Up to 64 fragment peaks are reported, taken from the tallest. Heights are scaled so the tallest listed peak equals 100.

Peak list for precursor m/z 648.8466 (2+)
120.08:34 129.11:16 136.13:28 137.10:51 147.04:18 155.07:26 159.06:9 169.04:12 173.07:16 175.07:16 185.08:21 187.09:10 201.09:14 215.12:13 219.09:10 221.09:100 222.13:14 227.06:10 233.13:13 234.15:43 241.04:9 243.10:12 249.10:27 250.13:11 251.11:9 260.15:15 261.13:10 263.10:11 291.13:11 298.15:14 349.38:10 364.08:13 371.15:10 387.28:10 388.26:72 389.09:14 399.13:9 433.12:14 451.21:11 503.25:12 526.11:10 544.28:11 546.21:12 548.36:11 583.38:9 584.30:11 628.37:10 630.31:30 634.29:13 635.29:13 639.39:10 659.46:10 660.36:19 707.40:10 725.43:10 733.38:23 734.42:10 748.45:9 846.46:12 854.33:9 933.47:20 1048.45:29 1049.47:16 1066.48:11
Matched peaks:
y1 155.07
y2 291.13
y3 388.26
y4 503.25
y5 634.29
y6 733.38
y7 846.46
y8 933.47
y9 1048.45
b2 249.10
b3 364.08
b4 451.21
y1-H2O 137.10
b4-H2O 433.12
b5-H2O 546.21
a2 221.09
immonium F 120.08
y3 M+1 389.09
y6 M+1 734.42
y9 M+1 1049.47
Best candidate: TFDSIVMDPK[+8.0142]K[+8.0142]
Certainty: 99%
Could also be: none
Elemental formula: C45[13C]12H93N9[15N]4O18S | Calculated monoisotopic mass: 1295.6766 Da | Error: +1.6 ppm | Matched intensity: 47% | Protein: Protein disulfide-isomerase A4 (PDIA4, P13667) | Position in protein: 534-544 | Species: Homo sapiens

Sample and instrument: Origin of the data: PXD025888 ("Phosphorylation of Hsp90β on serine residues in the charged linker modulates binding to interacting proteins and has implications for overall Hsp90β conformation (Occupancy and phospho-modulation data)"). The sample derives from Homo sapiens. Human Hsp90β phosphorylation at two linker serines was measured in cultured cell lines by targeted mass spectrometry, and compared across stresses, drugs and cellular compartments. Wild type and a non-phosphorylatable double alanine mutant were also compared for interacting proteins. For these measurements the instrument was Orbitrap Fusion. Expect fragment mass errors of up to 0.5 m/z.